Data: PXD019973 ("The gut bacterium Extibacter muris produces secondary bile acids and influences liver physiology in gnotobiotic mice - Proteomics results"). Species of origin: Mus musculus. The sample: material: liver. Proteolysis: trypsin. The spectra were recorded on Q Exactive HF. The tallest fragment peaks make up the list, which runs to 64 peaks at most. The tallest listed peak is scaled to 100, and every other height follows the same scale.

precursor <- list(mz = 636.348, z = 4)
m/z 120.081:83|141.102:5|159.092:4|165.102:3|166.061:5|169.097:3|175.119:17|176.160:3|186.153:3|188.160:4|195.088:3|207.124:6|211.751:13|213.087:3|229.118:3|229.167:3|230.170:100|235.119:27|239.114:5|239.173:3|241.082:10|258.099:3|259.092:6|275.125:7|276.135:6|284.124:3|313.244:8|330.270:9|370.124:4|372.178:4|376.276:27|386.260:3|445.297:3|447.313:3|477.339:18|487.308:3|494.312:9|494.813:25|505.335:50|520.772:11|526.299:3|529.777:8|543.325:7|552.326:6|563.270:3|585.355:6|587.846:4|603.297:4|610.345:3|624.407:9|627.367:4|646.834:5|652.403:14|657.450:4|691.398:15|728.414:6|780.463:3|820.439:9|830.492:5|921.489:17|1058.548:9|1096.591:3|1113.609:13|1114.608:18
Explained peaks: 376.276 is y(1)+, 691.398 is y(3)+, 820.439 is y(4)+, 921.489 is y(5)+, 1058.548 is y(6)+, 529.777 is y(6)++, 646.834 is y(8)++, 505.335 is b(2)+, 652.403 is b(3)+, 780.463 is b(4)+, 487.308 is y(2)-H2O+, 520.772 is y(6)-H2O++, 330.270 is a(1)+, 477.339 is a(2)+, 624.407 is a(3)+, 207.124 is int(PH-CO), 229.118 is int(EV), 235.119 is int(PH), 239.114 is int(HT), 241.082 is int(EE-H2O), 259.092 is int(EE), 275.125 is int(HH), 276.135 is int(FQ), 372.178 is int(PHH), 120.081 is Imm-F, 159.092 is Imm-W, 230.170 is whole tag
Peptide call: K[TMT6plex]FFQEEVIPHHTEWEK[TMT6plex], 90%
Modified residues: a TMT 6/10/11-plex tag on K1 and a TMT 6/10/11-plex tag on K16; Chemical formula: C114[13C]8H178N26[15N]2O31; Explained intensity: 68%; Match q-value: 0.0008; Protein: Long-chain specific acyl-CoA dehydrogenase, mitochondrial (Acadl, P51174); Residues: 66-81; Precursor neutral mass: 2541.363 Da; Stretches of unproven order: K1-F2, E5-I8, P9-H10, W14-E15